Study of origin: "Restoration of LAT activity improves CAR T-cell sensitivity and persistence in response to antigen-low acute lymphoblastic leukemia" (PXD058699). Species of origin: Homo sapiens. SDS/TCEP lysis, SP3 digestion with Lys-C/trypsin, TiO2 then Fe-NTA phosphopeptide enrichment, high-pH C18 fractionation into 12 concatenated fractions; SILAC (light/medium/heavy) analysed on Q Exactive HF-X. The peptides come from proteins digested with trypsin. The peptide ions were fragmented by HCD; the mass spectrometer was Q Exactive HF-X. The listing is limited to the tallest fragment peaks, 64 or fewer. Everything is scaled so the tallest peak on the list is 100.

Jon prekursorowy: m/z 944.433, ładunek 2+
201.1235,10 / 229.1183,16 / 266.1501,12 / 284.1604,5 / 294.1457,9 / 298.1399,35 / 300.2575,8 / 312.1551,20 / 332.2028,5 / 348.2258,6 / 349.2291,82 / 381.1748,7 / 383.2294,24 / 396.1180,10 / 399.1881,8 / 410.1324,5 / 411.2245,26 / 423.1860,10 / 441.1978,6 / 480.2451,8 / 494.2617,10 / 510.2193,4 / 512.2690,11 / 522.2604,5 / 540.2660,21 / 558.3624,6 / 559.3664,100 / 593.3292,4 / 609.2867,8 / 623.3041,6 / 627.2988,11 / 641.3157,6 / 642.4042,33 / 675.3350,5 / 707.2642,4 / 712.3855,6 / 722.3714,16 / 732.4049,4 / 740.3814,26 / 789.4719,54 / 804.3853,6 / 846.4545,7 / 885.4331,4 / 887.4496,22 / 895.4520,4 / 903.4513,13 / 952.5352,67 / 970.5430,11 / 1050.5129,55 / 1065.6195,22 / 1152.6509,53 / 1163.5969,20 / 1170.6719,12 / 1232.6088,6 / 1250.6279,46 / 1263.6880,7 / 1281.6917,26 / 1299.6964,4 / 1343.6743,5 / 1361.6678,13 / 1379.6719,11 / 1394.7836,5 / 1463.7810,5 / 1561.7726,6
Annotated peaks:
- 349.2291: y3
- 559.3664: y5
- 740.3814: y6
- 887.4496: y7
- 1050.5129: y8
- 1163.5969: y9
- 1250.6279: y10
- 1379.6719: y11
- 229.1183: b2
- 396.1180: b3
- 332.2028: y3-NH3
- 642.4042: y6-H3PO4
- 722.3714: y6-H2O
- 789.4719: y7-H3PO4
- 952.5352: y8-H3PO4
- 1065.6195: y9-H3PO4
- 1152.6509: y10-H3PO4
- 1232.6088: y10-H2O
- 1281.6917: y11-H3PO4
- 1361.6678: y11-H2O
- 1394.7836: y12-H3PO4
- 1561.7726: y13-H3PO4
- 298.1399: b3-H3PO4
- 411.2245: b4-H3PO4
- 540.2660: b5-H3PO4
- 627.2988: b6-H3PO4
- 707.2642: b6-H2O
- 903.4513: b8-H3PO4
- 201.1235: a2
- 895.4520: precursor-H3PO4 2+
- 410.1324: ES[Phospho]L internal
Proposed peptide: VES[Phospho]LESLYFT[Phospho]PIPAR[Label:13C(6)]
Probability correct: 0.99
Chemical formula: C74[13C]6H126N18O30P2
Matched intensity: 76%
Cleavages seen: 10 of 14
Precursor neutral mass: 1886.851 Da